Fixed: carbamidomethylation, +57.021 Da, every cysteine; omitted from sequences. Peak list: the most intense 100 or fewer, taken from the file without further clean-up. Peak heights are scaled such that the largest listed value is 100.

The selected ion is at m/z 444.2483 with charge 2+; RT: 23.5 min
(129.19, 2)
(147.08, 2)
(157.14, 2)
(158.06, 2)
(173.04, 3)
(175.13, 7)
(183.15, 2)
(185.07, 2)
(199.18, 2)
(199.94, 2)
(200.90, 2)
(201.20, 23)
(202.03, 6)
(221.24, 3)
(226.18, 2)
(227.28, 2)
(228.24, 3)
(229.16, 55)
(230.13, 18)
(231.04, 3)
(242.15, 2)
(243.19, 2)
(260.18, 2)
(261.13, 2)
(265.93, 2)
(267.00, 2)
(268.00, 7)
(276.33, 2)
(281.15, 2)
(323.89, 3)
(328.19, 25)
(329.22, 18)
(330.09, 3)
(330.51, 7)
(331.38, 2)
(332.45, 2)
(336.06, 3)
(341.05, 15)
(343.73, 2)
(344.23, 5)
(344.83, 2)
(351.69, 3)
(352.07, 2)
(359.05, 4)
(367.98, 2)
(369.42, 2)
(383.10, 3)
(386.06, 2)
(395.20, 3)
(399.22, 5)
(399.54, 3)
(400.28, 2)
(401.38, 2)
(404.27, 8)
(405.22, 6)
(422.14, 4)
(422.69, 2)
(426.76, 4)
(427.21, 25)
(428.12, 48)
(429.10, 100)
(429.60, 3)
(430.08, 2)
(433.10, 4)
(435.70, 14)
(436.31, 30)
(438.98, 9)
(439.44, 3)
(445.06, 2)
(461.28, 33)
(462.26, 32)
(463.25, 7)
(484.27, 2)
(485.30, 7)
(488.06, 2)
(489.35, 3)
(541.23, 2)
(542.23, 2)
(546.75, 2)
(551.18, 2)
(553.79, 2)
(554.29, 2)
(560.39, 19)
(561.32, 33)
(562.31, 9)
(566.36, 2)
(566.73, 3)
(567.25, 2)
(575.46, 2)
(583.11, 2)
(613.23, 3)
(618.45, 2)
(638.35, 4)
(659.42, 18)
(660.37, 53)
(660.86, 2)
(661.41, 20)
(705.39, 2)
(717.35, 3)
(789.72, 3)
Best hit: VEVVGGATR
Conf.: near certain
Elemental formula: C37H66N12O13
Monoisotopic mass: 886.4872 Da
Precursor error: -5.8 ppm
Explained intensity: 26%
Bonds covered: 5 of 8
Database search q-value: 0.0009
Taxon: Prymnesium parvum
Stretches of unproven order: V1-E2, G6-T8
Interpreted peaks: 175.13 (y1) | 201.20 (a2) | 229.16 (b2) | 328.19 (b3) | 404.27 (y4) | 427.21 (b4) | 461.28 (y5) | 560.39 (y6) | 659.42 (y7)

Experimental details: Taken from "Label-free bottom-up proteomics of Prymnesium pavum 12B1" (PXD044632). This one is from Prymnesium parvum. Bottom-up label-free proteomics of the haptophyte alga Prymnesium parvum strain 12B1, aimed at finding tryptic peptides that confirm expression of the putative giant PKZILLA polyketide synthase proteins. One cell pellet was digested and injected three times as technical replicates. Sample details: strain: 12B1; material: lyophilized cell pellet; extract: tryptic peptides (urea/SDS lysate). Digestion of the proteins employed trypsin. Mass spectrometer: Orbitrap Fusion. Fragmentation method: CID. The fragment scans are low resolution (about ±0.5 m/z).